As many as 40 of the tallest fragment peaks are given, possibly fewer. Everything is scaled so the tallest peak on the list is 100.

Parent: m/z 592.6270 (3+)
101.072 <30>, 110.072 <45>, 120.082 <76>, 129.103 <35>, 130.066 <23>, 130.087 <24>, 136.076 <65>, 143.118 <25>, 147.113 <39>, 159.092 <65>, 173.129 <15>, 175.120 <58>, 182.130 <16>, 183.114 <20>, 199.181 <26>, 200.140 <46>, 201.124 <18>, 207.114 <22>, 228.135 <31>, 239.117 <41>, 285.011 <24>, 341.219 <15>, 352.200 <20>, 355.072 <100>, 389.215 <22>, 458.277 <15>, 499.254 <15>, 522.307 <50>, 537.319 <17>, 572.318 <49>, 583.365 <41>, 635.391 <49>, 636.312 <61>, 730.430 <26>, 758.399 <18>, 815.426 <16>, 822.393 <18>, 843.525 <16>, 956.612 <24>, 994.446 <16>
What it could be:
  THLGLIM(ox)DGWNSM(ox)IR 0.99
Elemental formula: C76H122N22O23S2; Theoretical neutral mass: 1774.8495 Da; Error: +5.5 ppm; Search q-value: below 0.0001; Protein: Phosphatidylinositol-3-phosphatase SAC1 (SACM1L, Q9NTJ5); Position in protein: 466-480; Protein's organism: Homo sapiens; Observed mass: 1774.859 Da
Fragment annotation: {"Imm-H": 110.07, "Imm-W": 159.09, "y1": 175.12, "b2": 239.12, "b3": 352.20, "y4-64": 458.28, "b5": 522.31, "y5-64": 572.32, "b6": 635.39, "y5": 636.31, "y6-64": 758.40, "y7-64": 815.43, "y6": 822.39, "y8": 994.45}

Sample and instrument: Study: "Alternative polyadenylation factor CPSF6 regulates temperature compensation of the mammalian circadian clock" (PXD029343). Species of origin: Homo sapiens. Sample conditions: strain: U-2 OS; material: cells. Cleaved with trypsin. Run on Q Exactive HF, fragmented with HCD.